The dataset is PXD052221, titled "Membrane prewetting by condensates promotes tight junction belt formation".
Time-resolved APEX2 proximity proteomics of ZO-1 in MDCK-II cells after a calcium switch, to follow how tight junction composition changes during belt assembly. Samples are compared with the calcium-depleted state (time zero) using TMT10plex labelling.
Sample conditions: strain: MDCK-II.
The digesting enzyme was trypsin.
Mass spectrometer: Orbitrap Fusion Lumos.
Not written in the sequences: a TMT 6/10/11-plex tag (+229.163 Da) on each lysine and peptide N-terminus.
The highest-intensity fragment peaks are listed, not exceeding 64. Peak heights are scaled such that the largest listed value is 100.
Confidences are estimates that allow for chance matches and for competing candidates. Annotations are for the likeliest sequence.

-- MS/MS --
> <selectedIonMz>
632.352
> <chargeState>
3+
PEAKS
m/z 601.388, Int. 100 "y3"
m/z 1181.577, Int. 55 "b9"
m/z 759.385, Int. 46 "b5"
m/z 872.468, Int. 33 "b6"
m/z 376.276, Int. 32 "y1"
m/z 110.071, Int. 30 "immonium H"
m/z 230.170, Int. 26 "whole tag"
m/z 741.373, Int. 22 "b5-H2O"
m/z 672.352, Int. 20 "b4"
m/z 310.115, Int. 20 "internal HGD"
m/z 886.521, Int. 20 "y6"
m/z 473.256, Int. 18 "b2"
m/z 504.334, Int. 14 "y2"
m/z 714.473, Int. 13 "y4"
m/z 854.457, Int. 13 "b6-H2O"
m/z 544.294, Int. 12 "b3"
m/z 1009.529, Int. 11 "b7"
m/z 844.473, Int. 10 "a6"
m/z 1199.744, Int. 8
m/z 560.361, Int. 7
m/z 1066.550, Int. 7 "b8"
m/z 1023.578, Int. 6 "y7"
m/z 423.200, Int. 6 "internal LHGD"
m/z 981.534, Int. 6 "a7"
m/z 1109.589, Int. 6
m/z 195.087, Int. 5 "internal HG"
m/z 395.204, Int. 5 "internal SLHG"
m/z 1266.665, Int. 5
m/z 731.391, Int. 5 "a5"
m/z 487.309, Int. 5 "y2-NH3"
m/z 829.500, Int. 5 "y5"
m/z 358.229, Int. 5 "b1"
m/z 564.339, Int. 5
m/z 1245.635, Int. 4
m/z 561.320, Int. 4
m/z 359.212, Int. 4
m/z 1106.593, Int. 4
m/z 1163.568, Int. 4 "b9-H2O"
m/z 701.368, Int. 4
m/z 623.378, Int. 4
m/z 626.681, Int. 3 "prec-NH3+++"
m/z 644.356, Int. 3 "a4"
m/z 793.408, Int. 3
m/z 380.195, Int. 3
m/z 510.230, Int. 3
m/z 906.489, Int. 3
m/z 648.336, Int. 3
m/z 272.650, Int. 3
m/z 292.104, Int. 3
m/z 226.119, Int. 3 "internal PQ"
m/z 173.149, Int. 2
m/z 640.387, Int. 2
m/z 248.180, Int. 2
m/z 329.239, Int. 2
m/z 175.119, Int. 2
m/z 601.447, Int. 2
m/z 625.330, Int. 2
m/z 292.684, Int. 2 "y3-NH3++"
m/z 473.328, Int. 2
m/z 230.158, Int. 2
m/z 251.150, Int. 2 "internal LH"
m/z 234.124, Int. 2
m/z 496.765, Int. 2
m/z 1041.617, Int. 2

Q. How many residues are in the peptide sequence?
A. It has 13 residues.

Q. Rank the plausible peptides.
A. QDAQSLHGDIPQK - confident